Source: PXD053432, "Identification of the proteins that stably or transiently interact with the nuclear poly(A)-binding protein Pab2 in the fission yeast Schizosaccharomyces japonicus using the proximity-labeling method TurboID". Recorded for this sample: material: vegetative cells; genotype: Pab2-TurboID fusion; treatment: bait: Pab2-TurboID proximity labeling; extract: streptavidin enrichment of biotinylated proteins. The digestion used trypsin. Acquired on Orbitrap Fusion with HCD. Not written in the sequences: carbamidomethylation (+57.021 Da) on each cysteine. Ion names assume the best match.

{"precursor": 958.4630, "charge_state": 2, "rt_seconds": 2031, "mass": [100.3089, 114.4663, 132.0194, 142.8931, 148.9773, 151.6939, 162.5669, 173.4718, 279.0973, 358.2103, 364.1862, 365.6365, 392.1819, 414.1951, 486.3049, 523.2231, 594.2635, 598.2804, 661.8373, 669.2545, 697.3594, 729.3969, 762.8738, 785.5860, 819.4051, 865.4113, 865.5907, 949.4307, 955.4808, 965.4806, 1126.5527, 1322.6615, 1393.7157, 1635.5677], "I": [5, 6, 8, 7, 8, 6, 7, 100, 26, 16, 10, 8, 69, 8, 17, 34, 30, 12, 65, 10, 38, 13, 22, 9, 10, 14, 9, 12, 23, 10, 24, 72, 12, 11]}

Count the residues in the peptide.
A total of 18 residues.

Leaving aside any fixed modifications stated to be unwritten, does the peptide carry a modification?
Modifications to report: none.

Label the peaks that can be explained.
358.2103 = y3 +PNK | 486.3049 = y4 +K | 729.3969 = y7 +GAD | 955.4808 = y9 +PE | 1126.5527 = y11 +GN | 1322.6615 = y13 +PV | 661.8373 = y13++ | 1393.7157 = y14 +A | 697.3594 = y14++ | 762.8738 = y15++ +M | 819.4051 = y16++ +L | 279.0973 = b2 +DY | 392.1819 = b3 +L | 523.2231 = b4 +M | 594.2635 = b5 +A | 364.1862 = a3 | 598.2804 = PEGADK internal

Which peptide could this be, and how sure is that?
DYLMAPVGNPEGADKPNK (confidence 99%)

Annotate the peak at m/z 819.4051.
m/z 819.4051 is due to y16++, that is, the last 16 residues (LMAPVGNPEGADKPNK), charge 2+.

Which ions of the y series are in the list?
y3, y4, y7, y9, y11, y13, y14, y15 and y16.

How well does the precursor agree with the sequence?
The theoretical m/z is 958.4646, which gives an error of -1.6 ppm.

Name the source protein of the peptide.
Fructose-bisphosphate aldolase (SJAG_01310, B6K0B6), residues 308 to 325.